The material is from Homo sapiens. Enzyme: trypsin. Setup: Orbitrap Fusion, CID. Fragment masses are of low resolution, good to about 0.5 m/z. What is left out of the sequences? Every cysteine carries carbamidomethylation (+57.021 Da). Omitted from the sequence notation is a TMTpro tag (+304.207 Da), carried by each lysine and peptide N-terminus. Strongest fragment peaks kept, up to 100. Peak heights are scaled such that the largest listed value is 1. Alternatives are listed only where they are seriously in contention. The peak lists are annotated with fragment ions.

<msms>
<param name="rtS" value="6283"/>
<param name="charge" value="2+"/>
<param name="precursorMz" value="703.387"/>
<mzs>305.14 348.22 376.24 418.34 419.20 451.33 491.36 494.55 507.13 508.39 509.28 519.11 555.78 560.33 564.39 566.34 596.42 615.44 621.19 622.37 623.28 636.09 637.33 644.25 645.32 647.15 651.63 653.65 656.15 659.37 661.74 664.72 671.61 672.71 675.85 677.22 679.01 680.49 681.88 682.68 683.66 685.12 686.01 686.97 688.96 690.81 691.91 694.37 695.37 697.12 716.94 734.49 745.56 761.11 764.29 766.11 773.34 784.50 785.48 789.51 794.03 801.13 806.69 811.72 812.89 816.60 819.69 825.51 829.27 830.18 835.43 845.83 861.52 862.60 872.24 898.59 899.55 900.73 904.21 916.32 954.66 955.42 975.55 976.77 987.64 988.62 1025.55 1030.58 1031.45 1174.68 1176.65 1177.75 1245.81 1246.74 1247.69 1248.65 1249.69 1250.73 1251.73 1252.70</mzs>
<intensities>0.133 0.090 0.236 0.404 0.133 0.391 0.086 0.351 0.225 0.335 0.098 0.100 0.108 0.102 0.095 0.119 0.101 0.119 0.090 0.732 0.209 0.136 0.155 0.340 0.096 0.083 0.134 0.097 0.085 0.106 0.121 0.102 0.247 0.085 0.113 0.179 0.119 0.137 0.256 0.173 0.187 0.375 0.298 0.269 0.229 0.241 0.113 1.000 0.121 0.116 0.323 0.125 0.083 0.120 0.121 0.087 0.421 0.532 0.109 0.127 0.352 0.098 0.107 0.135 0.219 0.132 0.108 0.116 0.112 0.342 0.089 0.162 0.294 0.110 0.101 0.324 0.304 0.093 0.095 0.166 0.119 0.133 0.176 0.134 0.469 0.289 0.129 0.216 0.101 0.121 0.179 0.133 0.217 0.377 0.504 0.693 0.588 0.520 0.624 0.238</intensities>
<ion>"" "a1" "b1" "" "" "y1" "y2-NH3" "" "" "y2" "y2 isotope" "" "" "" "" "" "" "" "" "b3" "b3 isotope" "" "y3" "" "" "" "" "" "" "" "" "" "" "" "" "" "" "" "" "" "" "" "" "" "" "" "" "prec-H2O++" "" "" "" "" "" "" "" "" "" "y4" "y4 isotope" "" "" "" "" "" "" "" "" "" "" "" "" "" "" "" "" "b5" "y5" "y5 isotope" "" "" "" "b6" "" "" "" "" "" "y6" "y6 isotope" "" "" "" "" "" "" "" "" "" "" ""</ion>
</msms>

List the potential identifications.
AMDFEGK
Posterior probability: 98%
Other contenders: none found

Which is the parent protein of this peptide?
Nucleosome-remodeling factor subunit BPTF (BPTF, Q12830), residues 1398 to 1404.

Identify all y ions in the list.
y1, y2, y3, y4, y5 and y6.

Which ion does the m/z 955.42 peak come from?
Peak at m/z 955.42, assigned b6: the first 6 residues (AMDFEG), charge 1+.